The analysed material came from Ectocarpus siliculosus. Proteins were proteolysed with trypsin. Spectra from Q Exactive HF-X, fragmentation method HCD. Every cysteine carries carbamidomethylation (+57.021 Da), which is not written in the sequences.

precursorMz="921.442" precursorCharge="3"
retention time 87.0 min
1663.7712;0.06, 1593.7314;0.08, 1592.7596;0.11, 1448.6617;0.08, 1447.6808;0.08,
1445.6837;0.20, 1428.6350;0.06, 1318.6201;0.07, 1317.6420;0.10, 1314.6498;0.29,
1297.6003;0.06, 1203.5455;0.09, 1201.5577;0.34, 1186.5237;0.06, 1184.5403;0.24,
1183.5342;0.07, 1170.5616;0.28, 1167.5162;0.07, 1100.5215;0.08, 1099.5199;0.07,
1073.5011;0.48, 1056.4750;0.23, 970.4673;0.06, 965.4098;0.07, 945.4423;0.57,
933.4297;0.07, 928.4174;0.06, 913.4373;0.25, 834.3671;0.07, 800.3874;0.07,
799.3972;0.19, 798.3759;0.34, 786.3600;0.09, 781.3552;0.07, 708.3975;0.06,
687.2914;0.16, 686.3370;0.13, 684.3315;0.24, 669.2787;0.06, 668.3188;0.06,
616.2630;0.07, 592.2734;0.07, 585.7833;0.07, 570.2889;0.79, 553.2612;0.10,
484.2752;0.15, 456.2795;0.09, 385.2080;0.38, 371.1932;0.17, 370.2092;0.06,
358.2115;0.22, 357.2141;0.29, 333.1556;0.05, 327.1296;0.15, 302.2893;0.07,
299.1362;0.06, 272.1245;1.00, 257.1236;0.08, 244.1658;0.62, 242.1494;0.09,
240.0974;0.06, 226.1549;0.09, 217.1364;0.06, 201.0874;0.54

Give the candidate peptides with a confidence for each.
AEAIVSDLGENAFMLQQFNNPDNPK
Reliability: 99%

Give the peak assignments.
201.0874 [b2], 226.1549 [y2-18], 242.1494 [internal LQ], 244.1658 [y2], 257.1236 [internal QQ], 272.1245 [b3], 327.1296 [internal NPD], 333.1556 [internal NAF], 357.2141 [a4], 358.2115 [y3], 370.2092 [internal LQQ], 385.2080 [b4], 456.2795 [a5], 484.2752 [b5], 553.2612 [y5-17], 570.2889 [y5], 592.2734 [y10-18^2], 668.3188 [b7-18], 684.3315 [y6], 686.3370 [b7], 781.3552 [y7-17], 798.3759 [y7], 928.4174 [y8-17], 945.4423 [y8], 1056.4750 [y9-17], 1073.5011 [y9], 1099.5199 [b11], 1100.5215 [b11 M+1], 1170.5616 [b12], 1184.5403 [y10-17], 1201.5577 [y10], 1314.6498 [y11], 1317.6420 [b13], 1445.6837 [y12], 1448.6617 [b14], 1592.7596 [y13]

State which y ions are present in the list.
y2, y3, y5, y6, y7, y8, y9, y10, y11, y12 and y13.

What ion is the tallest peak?
The signal at m/z 272.1245 corresponds to b3, namely the first 3 residues (AEA), charge 1+.

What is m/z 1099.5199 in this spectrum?
Peak m/z 1099.5199 -> b11: the first 11 residues (AEAIVSDLGEN), charge 1+.

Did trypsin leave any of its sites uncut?
No missed sites.